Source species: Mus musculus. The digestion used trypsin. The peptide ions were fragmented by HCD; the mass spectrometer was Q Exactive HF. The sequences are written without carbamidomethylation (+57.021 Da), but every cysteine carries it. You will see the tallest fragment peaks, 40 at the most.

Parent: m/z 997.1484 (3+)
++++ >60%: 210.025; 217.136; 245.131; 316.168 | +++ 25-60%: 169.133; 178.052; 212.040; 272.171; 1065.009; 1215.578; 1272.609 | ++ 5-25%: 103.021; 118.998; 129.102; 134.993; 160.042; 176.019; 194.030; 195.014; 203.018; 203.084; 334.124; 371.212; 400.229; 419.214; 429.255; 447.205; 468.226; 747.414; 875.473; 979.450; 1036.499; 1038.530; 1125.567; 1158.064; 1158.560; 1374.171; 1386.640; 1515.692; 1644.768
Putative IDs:
#1 LMAMIDSVGPMTVKETCSYQSFLQPR	0.99
Formula: C129H209N33O40S4; Theoretical neutral mass: 2988.4217 Da; Share of listed intensity explained: 58%; Source protein: Testis-expressed protein 101 (Tex101, Q9JMI7); Position in protein: 194-219; Observed mass: 2988.423 Da; Order taken from the database: L1-M2, S7-V8, P10-K14, T16-C17, S21-L23, P25-R26
Peak identities:
- y2 +PR, 272.171
- y3 +Q, 400.229
- y6 +SFL, 747.414
- y7 +Q, 875.473
- y8 +Y, 1038.530
- y9 +S, 1125.567
- y11 +TC, 1386.640
- y12 +E, 1515.692
- y17++, 1036.499
- y18++ +G, 1065.009
- y20++ +SV, 1158.064
- y21++ +D, 1215.578
- b2 +LM, 245.131
- b3 +A, 316.168
- b4 +M, 447.205
- y16-NH3++, 979.450
- a2, 217.136
- a4, 419.214
- int(MA), 203.084
- int(MAM), 334.124
- y20++ isotope, 1158.560